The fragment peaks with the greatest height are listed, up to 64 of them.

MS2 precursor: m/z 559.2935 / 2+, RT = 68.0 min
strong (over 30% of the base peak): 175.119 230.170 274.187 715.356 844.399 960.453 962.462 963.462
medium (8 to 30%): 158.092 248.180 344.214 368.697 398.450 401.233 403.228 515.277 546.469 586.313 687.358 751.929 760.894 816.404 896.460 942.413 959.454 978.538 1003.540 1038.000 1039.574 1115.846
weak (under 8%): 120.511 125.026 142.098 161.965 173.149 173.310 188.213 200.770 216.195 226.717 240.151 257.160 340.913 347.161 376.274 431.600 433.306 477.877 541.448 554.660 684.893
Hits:
* [TMT6plex]-NGNAEEVR, 99%
Modified residues: a TMT 6/10/11-plex tag on the N-terminus; Elemental formula: C42[13C]4H77N14[15N]O17; Calculated monoisotopic mass: 1116.5726 Da; Precursor mass error: -0.2 ppm; Matched intensity: 54%; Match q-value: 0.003; Protein: Oxysterol-binding protein-related protein 1 (OSBPL1A, Q9BXW6); Position in protein: 15-22; Taxon: Homo sapiens; Measured neutral mass: 1116.572 Da; Residues the ladder does not order: none
Matched peaks:
ion	m/z
y1+ +R	175.119
y2+ +V	274.187
y3+ +E	403.228
b1+ +[TMT6plex]-N	344.214
b2+ +G	401.233
b3+ +N	515.277
b4+ +A	586.313
b5+ +E	715.356
b6+ +E	844.399
y1-NH3+	158.092
y2-NH3+	257.160
a5+	687.358
a6+	816.404
intact tag	230.170

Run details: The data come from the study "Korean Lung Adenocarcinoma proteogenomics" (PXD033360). Organism: Homo sapiens. Sample details: material: lung tissue; clinical group: never-smoker lung adenocarcinoma without EGFR or ALK alteration; extract: tryptic peptides, high-pH reversed-phase fraction, global proteome; fraction: 23. Cleavage enzyme: trypsin. The spectra come from Q Exactive, and fragmentation was by HCD.